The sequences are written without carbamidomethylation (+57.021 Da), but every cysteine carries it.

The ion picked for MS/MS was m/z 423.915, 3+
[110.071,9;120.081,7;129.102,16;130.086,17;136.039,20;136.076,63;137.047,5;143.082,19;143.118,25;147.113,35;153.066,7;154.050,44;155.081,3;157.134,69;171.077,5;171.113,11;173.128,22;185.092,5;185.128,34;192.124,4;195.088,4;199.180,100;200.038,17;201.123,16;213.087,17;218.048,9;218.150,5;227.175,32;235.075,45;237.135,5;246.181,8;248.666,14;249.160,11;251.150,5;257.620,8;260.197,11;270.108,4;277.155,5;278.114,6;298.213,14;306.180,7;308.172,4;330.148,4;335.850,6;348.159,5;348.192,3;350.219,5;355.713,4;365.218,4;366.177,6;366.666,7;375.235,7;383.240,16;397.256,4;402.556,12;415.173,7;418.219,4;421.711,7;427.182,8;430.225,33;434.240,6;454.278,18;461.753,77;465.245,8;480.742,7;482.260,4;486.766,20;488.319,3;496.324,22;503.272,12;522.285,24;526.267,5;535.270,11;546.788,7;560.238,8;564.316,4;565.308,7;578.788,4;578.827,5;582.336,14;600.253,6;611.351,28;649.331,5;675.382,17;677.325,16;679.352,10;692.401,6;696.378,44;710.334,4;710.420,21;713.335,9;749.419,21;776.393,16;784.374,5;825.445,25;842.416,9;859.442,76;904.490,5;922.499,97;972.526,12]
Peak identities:
| m/z | ion |
|---|---|
| 147.11 | y1 +K |
| 260.20 | y2 +I |
| 397.26 | y3 +H |
| 454.28 | y4 +G |
| 582.34 | y5 +Q |
| 696.38 | y6 +N |
| 859.44 | y7 +Y |
| 430.23 | y7++ |
| 972.53 | y8 +L |
| 486.77 | y8++ |
| 522.29 | y9++ +A |
| 578.83 | y10++ +L |
| 227.18 | b2 +LL |
| 298.21 | b3 +A |
| 129.10 | y1-H2O |
| 130.09 | y1-NH3 |
| 565.31 | y5-NH3 |
| 679.35 | y6-NH3 |
| 842.42 | y7-NH3 |
| 421.71 | y7-NH3++ |
| 199.18 | a2 |
| 308.17 | internal GHI |
| 348.19 | internal ALY |
| 110.07 | imm(H) |
| 136.08 | imm(Y) |
Matches:
- LLALYNQGHIK | very strong
Mods: none
Molecular formula: C59H96N16O15
Calculated monoisotopic mass: 1268.7241 Da
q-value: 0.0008
Taxon: Homo sapiens
Observed mass: 1268.723 Da

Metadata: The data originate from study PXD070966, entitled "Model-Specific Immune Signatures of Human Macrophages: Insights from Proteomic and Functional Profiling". The origin of the sample is Homo sapiens. The study compares the proteomes of primary human blood monocyte-derived macrophages with the macrophage-like cell line models THP-1 and BLaER1. Cells were left untreated or stimulated with IFN-gamma or IL-4 for 6, 24 or 48 hours and analysed by label-free proteomics alongside metabolic assays. These runs are primary macrophages from one donor, IFN-gamma-stimulated or untreated at 48 hours. Sample conditions: material: PBMC-derived macrophages; treatment: untreated; time: 48 h; medium: RPMI-1640 with 5% human serum and M-CSF. Enzyme: trypsin. Spectra were acquired by HCD fragmentation; the instrument was Orbitrap Exploris 480.